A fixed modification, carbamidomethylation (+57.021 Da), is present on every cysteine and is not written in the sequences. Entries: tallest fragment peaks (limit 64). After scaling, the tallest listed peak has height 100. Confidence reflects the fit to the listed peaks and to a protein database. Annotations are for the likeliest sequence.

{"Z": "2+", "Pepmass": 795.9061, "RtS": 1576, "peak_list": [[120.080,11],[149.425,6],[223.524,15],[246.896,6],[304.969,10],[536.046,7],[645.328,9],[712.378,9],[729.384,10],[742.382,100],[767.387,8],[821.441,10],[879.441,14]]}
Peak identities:
* 742.382 = y7
* 879.441 = y8
* 120.080 = imm. F
* 712.378 = b6
* 645.328 = y6
Candidate peptides: {"SLFINHHPPGQTSR": "about even"}
Precursor neutral mass: 1589.798 Da

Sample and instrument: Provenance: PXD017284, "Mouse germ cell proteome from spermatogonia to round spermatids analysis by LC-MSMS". Sample origin: Mus musculus. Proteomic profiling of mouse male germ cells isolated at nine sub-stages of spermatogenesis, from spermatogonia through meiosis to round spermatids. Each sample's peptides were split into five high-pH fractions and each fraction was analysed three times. Sample details: material: male germ cells; fraction: fraction 5. enzyme=trypsin. Fragmentation: HCD; instrument: Q Exactive HF.